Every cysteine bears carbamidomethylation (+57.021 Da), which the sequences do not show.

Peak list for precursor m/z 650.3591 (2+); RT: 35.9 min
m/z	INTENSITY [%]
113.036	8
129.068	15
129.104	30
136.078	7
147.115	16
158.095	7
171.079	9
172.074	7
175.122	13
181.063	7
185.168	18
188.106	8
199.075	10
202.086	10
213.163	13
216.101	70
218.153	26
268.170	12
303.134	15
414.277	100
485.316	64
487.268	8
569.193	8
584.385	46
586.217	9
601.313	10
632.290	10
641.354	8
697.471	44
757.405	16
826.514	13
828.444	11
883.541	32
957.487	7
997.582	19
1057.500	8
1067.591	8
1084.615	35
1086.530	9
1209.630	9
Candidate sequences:
* TNSNGEIVAPVAK	0.50
* TNSNGELVAPVAK	0.50
Measured neutral mass: 1298.704 Da
Labelled peaks under the best match: 147.115 y1, 218.153 y2, 414.277 y4, 485.316 y5, 584.385 y6, 697.471 y7, 826.514 y8, 883.541 y9, 997.582 y10, 1084.615 y11, 216.101 b2, 303.134 b3, 129.104 y1-H2O, 1067.591 y11-NH3, 199.075 b2-NH3, 586.217 b6-NH3, 188.106 a2, 641.354 p-H2O^2, 172.074 internal-NG, 202.086 internal-NS, 268.170 internal-VAP
Further peaks fit a co-eluting peptide: VLEEAGVNPNTR/2 at m/z 649.85, with 175.122 y1, 213.163 b2, 487.268 y4, 601.313 y5, 757.405 y7, 828.444 y8, 957.487 y9, 1086.530 y10

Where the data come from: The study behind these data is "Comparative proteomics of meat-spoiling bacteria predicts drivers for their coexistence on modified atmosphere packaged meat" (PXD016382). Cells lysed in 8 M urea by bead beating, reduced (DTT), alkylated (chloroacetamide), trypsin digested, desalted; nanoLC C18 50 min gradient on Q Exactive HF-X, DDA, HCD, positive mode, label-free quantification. Conditions of this sample: material: bacterial cells; medium: meat simulation medium; time: exponential growth phase. Digestion enzyme: trypsin. MS2 spectra: HCD, acquired on Q Exactive HF-X.